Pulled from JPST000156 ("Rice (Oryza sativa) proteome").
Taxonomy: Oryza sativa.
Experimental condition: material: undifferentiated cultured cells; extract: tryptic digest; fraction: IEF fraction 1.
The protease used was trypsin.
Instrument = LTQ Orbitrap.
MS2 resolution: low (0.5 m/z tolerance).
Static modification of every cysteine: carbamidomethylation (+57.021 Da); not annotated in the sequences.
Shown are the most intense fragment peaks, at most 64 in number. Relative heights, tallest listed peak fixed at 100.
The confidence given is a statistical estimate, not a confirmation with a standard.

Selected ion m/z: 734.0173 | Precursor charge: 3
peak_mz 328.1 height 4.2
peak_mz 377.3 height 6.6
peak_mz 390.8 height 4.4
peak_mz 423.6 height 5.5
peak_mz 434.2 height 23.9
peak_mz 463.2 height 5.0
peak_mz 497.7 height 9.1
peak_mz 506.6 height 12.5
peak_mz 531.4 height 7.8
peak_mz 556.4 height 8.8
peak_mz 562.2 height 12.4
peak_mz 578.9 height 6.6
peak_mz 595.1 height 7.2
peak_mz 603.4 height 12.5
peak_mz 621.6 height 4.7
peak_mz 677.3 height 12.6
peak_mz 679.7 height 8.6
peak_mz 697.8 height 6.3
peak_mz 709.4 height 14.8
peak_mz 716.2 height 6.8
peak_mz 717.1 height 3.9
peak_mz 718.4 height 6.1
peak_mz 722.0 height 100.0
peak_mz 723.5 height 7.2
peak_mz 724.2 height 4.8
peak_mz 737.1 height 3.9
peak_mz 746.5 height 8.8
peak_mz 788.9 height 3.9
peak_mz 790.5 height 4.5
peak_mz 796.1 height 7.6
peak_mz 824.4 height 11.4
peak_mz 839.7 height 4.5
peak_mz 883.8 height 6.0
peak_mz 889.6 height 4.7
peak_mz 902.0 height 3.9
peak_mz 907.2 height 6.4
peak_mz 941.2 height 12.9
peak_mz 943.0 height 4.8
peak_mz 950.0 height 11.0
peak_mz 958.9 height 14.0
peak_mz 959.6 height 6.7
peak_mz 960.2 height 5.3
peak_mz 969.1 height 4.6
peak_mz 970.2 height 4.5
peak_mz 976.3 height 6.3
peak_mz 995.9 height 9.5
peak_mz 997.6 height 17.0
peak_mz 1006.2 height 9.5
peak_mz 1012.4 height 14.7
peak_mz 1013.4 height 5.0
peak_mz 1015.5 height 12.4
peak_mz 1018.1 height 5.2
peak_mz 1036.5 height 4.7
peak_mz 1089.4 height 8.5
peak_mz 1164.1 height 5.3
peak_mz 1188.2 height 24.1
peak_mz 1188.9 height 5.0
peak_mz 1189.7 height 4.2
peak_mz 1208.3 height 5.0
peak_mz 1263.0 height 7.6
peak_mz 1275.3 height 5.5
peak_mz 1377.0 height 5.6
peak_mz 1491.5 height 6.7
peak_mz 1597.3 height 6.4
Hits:
- GILGYVEEDLVSTDFQGDSR 99%
Calculated mass: 2199.0332 Da; Mass error: -1.4 ppm; Matched intensity: 35%; Cleavages seen: 12 of 19; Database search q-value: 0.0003; Observed mass: 2199.030 Da; Order not shown by the fragments: G1-I2, G4-V6, E7-D9, D18-R20
Fragment ions: [(377.3, "y3"), (434.2, "y4"), (463.2, "y8++"), (506.6, "y9++"), (556.4, "y10++"), (562.2, "y5"), (603.4, "b6"), (679.7, "b13-H2O++"), (709.4, "y6"), (746.5, "b14++"), (824.4, "y7"), (883.8, "b16++"), (950.0, "y17-H2O++"), (958.9, "y17++"), (976.3, "b9"), (1012.4, "y9"), (1013.4, "y9 iso1"), (1015.5, "y18++"), (1089.4, "b10"), (1491.5, "b14")]